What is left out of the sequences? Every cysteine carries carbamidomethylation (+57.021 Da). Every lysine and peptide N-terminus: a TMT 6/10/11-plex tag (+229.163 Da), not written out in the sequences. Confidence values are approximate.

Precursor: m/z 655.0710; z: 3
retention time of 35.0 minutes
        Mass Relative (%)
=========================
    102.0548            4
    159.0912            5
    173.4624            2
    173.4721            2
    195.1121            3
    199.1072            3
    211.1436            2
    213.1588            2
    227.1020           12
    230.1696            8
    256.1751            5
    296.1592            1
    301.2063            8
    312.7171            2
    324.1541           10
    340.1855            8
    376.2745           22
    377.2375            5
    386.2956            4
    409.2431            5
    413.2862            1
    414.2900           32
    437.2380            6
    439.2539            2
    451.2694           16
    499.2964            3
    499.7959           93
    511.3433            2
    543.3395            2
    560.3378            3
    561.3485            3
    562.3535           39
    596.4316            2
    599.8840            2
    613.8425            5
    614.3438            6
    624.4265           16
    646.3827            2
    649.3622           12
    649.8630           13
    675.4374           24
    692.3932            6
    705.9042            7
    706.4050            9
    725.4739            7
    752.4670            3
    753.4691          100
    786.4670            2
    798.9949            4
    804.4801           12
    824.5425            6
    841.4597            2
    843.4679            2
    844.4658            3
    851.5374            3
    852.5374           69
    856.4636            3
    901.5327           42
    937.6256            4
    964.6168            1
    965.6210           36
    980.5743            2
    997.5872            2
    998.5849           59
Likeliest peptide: ALPLEVLPPEIWK 0.99
Calculated monoisotopic mass: 1962.1960 Da | Mass error: -2.4 ppm | Backbone bonds with an ion: 12 of 12 | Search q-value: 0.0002 | Protein: Oxidoreductase-like protein (CTHT_0032080, G0S4Y2) | Residues: 521-533 | Species: Chaetomium thermophilum | Neutral mass: 1962.191 Da | Order not fixed by the main ion series: none
Annotated peaks:
102.0548	E immonium
159.0912	W immonium
195.1121	int(PP)
199.1072	int(PE-CO)
211.1436	int(LP)
213.1588	int(VL)
227.1020	int(PE)
230.1696	tag ion
301.2063	b1+
324.1541	int(PPE)
340.1855	int(PLE)
376.2745	y1+
386.2956	a2+
414.2900	b2+
437.2380	int(LPPE)
439.2539	int(PLEV)
451.2694	y5++
499.7959	y6++
511.3433	b3+
562.3535	y2+
596.4316	a4+
624.4265	b4+
675.4374	y3+
725.4739	a5+
753.4691	b5+
786.4670	y4-H2O+
804.4801	y4+
824.5425	a6+
852.5374	b6+
901.5327	y5+
937.6256	a7+
965.6210	b7+
980.5743	y6-H2O+
998.5849	y6+

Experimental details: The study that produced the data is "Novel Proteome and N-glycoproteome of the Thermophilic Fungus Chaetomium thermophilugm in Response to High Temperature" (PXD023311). The biological source of the sample is Thermochaetoides thermophila. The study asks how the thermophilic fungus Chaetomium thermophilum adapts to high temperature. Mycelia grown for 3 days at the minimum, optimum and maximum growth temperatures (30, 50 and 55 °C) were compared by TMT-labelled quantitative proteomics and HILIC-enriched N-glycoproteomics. Conditions of this sample: strain: CGMCC 3.17990; material: mycelium; medium: CCM medium; time: 3 days growth; temperature: 30, 50 and 55 °C mixed in one TMT set; fraction: 14. The sample was digested using trypsin. Recorded with HCD fragmentation (instrument: Q Exactive Plus).